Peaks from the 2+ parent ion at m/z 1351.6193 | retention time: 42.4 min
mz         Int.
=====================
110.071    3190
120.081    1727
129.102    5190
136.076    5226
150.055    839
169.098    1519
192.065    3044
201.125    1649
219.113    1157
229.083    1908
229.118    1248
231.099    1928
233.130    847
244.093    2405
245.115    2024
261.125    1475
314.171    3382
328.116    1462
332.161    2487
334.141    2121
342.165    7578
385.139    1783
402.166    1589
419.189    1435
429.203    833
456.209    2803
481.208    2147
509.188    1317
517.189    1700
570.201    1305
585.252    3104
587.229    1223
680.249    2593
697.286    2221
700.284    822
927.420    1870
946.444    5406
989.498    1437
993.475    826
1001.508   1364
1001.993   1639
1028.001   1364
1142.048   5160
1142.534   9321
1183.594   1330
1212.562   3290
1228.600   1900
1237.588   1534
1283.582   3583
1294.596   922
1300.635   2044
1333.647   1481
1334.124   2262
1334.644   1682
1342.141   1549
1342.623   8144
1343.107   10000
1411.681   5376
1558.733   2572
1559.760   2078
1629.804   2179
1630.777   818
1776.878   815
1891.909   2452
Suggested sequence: (ac)-ADLNEDQVERAKFAFDIYDTEGN
Match confidence: 98%
Mods: acetylation on the N-terminus; Calculated monoisotopic mass: 2701.2144 Da; Precursor error: +3.6 ppm; Matched intensity: 62%; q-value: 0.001; Taxon: Diaphorina citri; Order not fixed by the main ion series: A1-D2, Q7-V8, E9-R10, I17-D19, T20-N23
Fragment matches: imm(F) (120.081); imm(Y) (136.076); int. DL-CO (201.125); int. FA (219.113); b2 (229.083); int. DL (229.118); int. TE (231.099); int. NE (244.093); a3 (314.171); int. AFD (334.141); b3 (342.165); y4-H2O (402.166); b4 (456.209); int. YDTE (509.188); y5-H2O (517.189); b5 (585.252); y6-H2O (680.249); b6 (700.284); b8 (927.420); b16^2 (946.444); y17-NH3^2 (993.475); y17^2 (1001.993); b19^2 (1142.048); b10 (1212.562); y21-H2O^2 (1228.600); y21^2 (1237.588); b11 (1283.582); precursor-H2O^2 (1342.623); precursor-NH3^2 (1343.107); b12 (1411.681); b13 (1558.733); b14 (1629.804); b15 (1776.878); b16 (1891.909)

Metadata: The sample was taken from Diaphorina citri. Peptides extracted with phenol, chloroform/methanol or TCA/acetone methods, separated by centrifugal ultrafiltration, desalted, and analysed by high-resolution LC-MS/MS on an Orbitrap Fusion Lumos. Prep note: protease digestion skipped. The experiment used Orbitrap Fusion Lumos as its mass spectrometer.